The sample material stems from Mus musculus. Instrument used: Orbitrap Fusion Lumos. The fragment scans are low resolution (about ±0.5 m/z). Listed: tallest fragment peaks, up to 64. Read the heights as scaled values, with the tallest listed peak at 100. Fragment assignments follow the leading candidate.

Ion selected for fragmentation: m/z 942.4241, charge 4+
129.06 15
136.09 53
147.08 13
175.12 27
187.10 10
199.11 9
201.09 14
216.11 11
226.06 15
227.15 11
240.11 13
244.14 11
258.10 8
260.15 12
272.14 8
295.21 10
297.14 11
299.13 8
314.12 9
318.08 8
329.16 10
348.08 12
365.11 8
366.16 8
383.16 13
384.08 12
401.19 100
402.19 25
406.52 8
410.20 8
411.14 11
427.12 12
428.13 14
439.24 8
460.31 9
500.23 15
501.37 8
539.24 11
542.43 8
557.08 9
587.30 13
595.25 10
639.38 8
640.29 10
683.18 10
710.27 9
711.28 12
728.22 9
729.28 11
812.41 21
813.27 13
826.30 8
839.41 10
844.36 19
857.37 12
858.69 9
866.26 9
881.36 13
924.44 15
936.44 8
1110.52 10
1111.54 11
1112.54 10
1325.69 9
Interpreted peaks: none
Sequence: no peptide assigned
Observed mass: 3765.667 Da